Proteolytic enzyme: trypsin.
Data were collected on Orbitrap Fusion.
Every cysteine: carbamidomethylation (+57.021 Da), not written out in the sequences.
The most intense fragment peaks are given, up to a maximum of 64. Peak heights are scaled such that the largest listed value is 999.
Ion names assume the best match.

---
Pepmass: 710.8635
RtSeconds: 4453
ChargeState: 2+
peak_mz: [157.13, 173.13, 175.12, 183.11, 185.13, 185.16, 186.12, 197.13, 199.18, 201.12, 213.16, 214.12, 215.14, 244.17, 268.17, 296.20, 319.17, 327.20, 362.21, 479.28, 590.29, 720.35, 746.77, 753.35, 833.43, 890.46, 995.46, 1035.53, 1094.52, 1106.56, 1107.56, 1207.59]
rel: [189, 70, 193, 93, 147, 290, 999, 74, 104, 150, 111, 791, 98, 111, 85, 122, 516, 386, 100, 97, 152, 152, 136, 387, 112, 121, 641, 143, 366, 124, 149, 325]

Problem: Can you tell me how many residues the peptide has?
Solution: 13 residues in total.

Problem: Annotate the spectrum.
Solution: 175.12 -> y1, 185.16 -> internal VL-CO, 186.12 -> a2, 213.16 -> internal VL, 214.12 -> b2, 319.17 -> y3, 327.20 -> b3, 590.29 -> y6, 753.35 -> y7, 995.46 -> y9, 1094.52 -> y10

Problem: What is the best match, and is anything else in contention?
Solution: NVLVNQYGVDGSR, probability 0.99

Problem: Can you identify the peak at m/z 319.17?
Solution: m/z 319.17 corresponds to y3, i.e. the last 3 residues (GSR), charge 1+.

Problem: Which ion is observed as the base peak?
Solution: mz=186.12; ion=a2; description=the first 2 residues (NV), charge 1+, minus CO

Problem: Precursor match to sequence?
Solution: +1.3 ppm, based on a calculated m/z of 710.8626.

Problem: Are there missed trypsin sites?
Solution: Missed sites: 0.